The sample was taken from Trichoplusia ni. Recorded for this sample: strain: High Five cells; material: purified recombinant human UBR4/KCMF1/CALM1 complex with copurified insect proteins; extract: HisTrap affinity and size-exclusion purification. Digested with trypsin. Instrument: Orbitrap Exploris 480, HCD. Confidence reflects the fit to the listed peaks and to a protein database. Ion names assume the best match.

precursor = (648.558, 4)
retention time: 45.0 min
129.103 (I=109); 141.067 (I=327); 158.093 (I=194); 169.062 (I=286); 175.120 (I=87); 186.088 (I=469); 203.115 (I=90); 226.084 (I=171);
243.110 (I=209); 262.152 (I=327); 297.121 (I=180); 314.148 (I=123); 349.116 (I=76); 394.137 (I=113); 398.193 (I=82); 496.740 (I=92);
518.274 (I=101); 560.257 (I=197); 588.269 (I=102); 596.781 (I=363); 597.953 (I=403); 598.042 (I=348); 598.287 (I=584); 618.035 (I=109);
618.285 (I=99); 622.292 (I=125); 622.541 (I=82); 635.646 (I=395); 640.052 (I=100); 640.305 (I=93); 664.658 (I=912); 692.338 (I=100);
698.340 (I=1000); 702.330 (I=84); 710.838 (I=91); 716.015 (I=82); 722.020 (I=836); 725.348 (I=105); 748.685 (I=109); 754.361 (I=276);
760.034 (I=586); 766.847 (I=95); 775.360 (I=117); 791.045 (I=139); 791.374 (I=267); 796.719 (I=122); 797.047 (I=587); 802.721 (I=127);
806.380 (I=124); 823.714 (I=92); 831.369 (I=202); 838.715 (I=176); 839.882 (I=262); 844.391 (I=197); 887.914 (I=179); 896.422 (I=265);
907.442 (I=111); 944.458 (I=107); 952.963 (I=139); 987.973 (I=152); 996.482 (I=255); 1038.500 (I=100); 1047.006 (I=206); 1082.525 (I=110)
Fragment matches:
- a2, 158.093
- b2-NH3, 169.062
- y1, 175.120
- b2, 186.088
- internal-NQ, 243.110
- y2, 262.152
- b3-NH3, 297.121
- b3, 314.148
- y9+++, 398.193
- y7++, 496.740
- y13+++, 560.257
- y9-NH3++, 588.269
- y9++, 596.781
- y14+++, 597.953
- y14+++ isotope, 598.287
- y15+++, 635.646
- y16+++, 664.658
- y17+++, 698.340
- y11-NH3++, 702.330
- y11++, 710.838
- y18+++, 722.020
- y19+++, 760.034
- y12-NH3++, 766.847
- y12++, 775.360
- y20+++, 802.721
- b21+++, 806.380
- y13-NH3++, 831.369
- y13++, 839.882
- y14-NH3++, 887.914
- y14++, 896.422
- y15-NH3++, 944.458
- y15++, 952.963
- y16-NH3++, 987.973
- y16++, 996.482
- y17-NH3++, 1038.500
- y17++, 1047.006
- y18++, 1082.525
What it could be: {"ANQNATSLLEELDAERC(+57.02)REESR": 0.99}
Mods: carbamidomethylation on C17
Molecular formula: C102H171N35O42S
Theoretical neutral mass: 2590.2042 Da
Explained intensity: 70%
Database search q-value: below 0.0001
Protein: Ankyrin repeat domain-containing protein 17 isoform X1 (LOC113496677, A0A7E5VUF2)
Location: 1627-1648
Neutral mass: 2590.203 Da